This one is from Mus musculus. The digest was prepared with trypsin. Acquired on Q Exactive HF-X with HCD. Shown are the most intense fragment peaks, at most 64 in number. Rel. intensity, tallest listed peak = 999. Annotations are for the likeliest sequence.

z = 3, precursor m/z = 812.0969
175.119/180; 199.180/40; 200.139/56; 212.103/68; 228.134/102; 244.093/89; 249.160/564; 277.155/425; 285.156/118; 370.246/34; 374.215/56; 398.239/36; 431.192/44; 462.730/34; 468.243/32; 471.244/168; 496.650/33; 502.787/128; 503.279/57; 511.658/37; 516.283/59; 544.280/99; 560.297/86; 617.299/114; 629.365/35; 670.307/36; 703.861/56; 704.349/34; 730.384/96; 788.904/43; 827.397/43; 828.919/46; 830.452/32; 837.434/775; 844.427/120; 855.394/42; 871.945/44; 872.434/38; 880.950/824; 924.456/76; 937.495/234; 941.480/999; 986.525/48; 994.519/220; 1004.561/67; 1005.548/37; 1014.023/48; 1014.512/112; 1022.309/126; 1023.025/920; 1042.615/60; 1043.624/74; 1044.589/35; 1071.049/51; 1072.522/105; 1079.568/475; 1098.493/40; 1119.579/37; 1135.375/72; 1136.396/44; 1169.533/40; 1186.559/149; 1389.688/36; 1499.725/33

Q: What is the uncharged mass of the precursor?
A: It comes to 2433.269 Da, via (m/z − 1.00728) × 3.

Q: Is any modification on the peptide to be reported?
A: Modifications to report: none.

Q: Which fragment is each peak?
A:
175.12,y1
1004.56,y8
502.79,y8^2
1119.58,y9
560.30,y9^2
703.86,y12^2
788.90,y14^2
837.43,y15^2
880.95,y16^2
937.50,y17^2
994.52,y18^2
1023.03,y19^2
1079.57,y20^2
277.16,b2
1389.69,y12-NH3
828.92,y15-NH3^2
871.95,y16-H2O^2
872.43,y16-NH3^2
1014.02,y19-H2O^2
1014.51,y19-NH3^2
1071.05,y20-NH3^2
544.28,b5-NH3
249.16,a2
200.14,NL-CO internal
228.13,NL internal
285.16,IGN internal
398.24,IGNL internal

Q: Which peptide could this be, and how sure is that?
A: LYIGNLSPAVTADDLRQLFGDR 99%

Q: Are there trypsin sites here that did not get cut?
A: Count: 1. Location: after R16.

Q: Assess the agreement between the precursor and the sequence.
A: The expected m/z is 812.0957, making the error +1.5 ppm.

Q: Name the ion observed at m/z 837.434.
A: m/z 837.434 corresponds to y15^2, i.e. the last 15 residues (PAVTADDLRQLFGDR), charge 2+.

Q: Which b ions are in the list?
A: b2.